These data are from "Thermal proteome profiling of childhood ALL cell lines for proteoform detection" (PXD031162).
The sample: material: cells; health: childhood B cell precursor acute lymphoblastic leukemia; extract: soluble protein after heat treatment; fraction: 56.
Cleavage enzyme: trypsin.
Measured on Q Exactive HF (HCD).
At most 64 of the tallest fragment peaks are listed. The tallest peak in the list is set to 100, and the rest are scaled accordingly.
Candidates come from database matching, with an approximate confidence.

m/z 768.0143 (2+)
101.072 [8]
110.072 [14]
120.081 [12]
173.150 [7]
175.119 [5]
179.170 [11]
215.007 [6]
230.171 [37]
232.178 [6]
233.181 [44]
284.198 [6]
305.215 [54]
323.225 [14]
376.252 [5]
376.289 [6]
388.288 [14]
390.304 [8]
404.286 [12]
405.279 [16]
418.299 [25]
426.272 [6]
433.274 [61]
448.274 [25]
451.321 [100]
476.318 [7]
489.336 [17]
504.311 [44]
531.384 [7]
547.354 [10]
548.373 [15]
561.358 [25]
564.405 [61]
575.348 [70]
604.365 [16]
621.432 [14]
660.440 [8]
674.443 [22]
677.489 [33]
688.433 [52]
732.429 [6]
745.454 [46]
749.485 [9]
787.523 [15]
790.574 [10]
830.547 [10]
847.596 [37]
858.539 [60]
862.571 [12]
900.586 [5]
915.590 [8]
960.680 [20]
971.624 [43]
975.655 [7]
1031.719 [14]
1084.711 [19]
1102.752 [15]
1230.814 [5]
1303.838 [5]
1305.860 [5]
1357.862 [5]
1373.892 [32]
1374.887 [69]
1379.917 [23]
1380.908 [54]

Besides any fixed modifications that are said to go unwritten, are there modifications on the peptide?
Yes, a TMTpro tag on the N-terminus and a TMTpro tag on K9.

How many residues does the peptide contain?
Its length is 9 residues.

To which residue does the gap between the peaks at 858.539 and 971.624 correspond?
They sit 113.085 apart, and that matches leucine or isoleucine (L/I) (residue mass 113.084).

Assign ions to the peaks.
451.321 [y1 +K[+304.2071]] | 564.405 [y2 +L] | 677.489 [y3 +I] | 790.574 [y4 +L] | 847.596 [y5 +G] | 960.680 [y6 +L] | 1031.719 [y7 +A] | 1102.752 [y8 +A] | 433.274 [b1 +[+304.2071]-Q] | 504.311 [b2 +A] | 575.348 [b3 +A] | 688.433 [b4 +L] | 745.454 [b5 +G] | 858.539 [b6 +L] | 971.624 [b7 +I] | 1084.711 [b8 +L] | 405.279 [a1] | 476.318 [a2] | 547.354 [a3] | 660.440 [a4] | 830.547 [a6] | 284.198 [int. LGL] | 101.072 [imm(Q)] | 305.215 [whole tag]

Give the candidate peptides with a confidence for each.
[+304.2071]-QAALGLILK[+304.2071] (0.99)

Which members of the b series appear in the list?
b1, b2, b3, b4, b5, b6, b7 and b8.

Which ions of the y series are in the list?
y1, y2, y3, y4, y5, y6, y7 and y8.

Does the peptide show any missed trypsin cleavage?
Missed sites: 0.

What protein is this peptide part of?
Methylcrotonoyl-CoA carboxylase subunit alpha, mitochondrial (MCCC1, Q96RQ3), residues 510 to 518.